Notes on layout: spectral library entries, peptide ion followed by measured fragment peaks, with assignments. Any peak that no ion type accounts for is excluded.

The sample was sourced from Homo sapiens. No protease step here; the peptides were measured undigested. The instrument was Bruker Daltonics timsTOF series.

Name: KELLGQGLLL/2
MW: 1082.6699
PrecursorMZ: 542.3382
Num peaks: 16
353.214 18 b3-H2O
371.227 19 b3
456.310 31 a4
484.305 104 b4
600.365 43 y6
669.389 73 b6
698.414 54 a7
708.395 40 b7-H2O
709.389 91 b7-NH3
726.409 845 b7
811.496 146 a8
821.482 62 b8-H2O
822.462 170 b8-NH3
839.493 999 b8
935.550 19 b9-NH3
952.581 242 b9
Match confidence: 99%

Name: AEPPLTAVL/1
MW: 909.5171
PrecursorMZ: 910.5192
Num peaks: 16
308.191 53 int. PPL
395.187 16 b4
409.238 65 int. PPLT
480.274 111 a5
508.274 22 b5
579.347 136 int. PPLTAV
591.303 31 b6-H2O
609.316 89 b6
613.382 21 y6
652.362 13 a7
662.344 34 b7-H2O
680.357 166 b7
692.427 44 y7-H2O
710.440 999 y7
779.426 227 b8
892.515 12 precursor-H2O
Match confidence: 99%

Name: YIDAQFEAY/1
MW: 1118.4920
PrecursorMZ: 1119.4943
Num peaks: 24
347.165 83 int. AQF
392.176 261 b3
405.174 134 int. QFE
435.219 102 a4
462.194 250 int. DAQF
463.208 130 b4
476.212 133 int. AQFE
529.229 64 y4
563.276 100 a5
573.251 130 b5-H2O
591.271 817 b5
592.267 100 b5 isotope
639.272 237 y5-H2O
657.284 140 y5
710.348 152 a6
720.311 66 b6-H2O
738.337 999 b6
825.332 232 y7-H2O
839.386 88 a7
849.357 136 b7-H2O
867.382 528 b7
921.408 60 b8-NH3
938.426 322 b8
1101.473 60 precursor-H2O
Match confidence: 99%

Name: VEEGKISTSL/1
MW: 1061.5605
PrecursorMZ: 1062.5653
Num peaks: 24
315.161 77 int. EGK
329.215 25 int. KIS
358.155 54 b3
415.175 51 b4
525.259 23 b5-H2O
543.268 449 b5
628.358 58 a6
631.375 16 y6-NH3
638.347 110 b6-H2O
648.377 44 y6
656.356 999 b6
705.410 185 y7
715.389 21 a7
725.373 57 b7-H2O
743.388 439 b7
816.438 91 y8-H2O
826.424 179 b8-H2O
834.449 199 y8
844.433 364 b8
903.460 17 a9
913.464 49 b9-H2O
931.468 209 b9
963.498 18 y9
1044.547 121 precursor-H2O
Match confidence: 99%